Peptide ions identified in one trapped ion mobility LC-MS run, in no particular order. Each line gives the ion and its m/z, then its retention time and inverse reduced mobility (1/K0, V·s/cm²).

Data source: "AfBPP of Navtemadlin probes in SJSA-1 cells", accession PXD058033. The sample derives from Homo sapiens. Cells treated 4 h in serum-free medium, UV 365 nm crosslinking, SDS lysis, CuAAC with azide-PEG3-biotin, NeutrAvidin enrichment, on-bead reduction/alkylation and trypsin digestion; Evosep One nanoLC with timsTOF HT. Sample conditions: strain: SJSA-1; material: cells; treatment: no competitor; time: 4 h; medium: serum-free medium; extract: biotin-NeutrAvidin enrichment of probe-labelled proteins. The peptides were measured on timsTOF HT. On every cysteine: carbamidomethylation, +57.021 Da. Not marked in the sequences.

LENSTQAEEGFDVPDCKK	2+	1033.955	7.7	1.243
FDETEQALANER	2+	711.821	7.5	0.998
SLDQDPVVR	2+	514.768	6.5	0.888
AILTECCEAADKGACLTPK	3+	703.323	9.0	1.013
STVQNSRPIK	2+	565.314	2.9	0.894
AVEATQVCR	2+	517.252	3.9	0.857
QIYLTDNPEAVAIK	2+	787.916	13.1	1.116
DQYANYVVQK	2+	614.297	7.2	0.956
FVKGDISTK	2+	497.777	4.2	0.913
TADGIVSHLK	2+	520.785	7.2	0.926
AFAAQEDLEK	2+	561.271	7.4	0.933
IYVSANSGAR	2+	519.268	4.7	0.876
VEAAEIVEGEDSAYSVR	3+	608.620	11.6	0.926
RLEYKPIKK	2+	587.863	3.6	0.931
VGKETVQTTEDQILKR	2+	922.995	8.1	1.172
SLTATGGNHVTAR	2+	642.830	3.9	0.977
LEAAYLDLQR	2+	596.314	11.6	0.939
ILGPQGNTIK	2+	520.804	7.0	0.896
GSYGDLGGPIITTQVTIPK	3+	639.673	15.9	0.928
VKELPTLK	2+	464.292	6.8	0.856
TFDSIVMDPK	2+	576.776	10.8	0.944
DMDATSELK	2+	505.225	6.5	0.884
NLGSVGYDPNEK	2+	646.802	7.2	0.998
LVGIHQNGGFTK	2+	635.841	7.2	0.998
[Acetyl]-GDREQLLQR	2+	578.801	6.9	0.918
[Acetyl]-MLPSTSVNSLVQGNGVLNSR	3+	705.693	18.7	1.000
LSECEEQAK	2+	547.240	2.7	0.864
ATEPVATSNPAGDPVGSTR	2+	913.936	6.8	1.127
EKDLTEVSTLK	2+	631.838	7.2	0.981
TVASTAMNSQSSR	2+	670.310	4.1	0.961
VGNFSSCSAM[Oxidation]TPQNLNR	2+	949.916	7.4	1.157
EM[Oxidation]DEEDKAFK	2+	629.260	3.6	0.949
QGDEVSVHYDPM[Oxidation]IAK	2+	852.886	8.0	1.123
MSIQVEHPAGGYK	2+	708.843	6.0	0.991
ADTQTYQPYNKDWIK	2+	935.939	9.3	1.212
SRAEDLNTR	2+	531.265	2.7	0.862
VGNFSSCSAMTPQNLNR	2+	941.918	9.4	1.154